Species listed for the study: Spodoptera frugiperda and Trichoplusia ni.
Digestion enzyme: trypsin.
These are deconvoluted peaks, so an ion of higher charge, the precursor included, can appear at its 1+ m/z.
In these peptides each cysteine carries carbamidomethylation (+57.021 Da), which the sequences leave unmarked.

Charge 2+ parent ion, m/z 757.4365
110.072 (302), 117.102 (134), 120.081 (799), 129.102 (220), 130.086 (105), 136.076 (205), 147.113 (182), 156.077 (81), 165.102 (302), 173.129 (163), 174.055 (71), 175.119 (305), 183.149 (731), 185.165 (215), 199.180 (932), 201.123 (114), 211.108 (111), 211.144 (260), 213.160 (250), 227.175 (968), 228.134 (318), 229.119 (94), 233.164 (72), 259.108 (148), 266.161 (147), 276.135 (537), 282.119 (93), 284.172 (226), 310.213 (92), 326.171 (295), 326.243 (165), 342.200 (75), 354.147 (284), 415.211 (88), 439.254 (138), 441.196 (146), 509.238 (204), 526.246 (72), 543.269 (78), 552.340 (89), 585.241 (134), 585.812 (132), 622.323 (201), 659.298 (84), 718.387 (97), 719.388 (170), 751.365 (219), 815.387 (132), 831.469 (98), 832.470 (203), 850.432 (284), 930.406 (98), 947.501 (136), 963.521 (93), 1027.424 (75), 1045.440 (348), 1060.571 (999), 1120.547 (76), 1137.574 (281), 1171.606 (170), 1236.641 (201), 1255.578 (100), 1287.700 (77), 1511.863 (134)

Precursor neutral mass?
1512.858 Da, from (m/z − 1.00728) × 2.

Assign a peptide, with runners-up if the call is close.
LIVQPIVELCTTK
Match probability: 99%

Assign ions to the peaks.
y1-H2O = 129.102; y1-NH3 = 130.086; y1 = 147.113; a2 = 199.180; b2 = 227.175; PIV internal = 310.213; b3 = 326.243; IVE internal = 342.200; PIVE internal = 439.254; y4 = 509.238; PIVEL internal = 552.340; y10-H2O(2+) = 585.812; y5 = 622.323; y6 = 751.365; y7 = 850.432; y8 = 963.521; y9 = 1060.571; y10-NH3 = 1171.606; y11 = 1287.700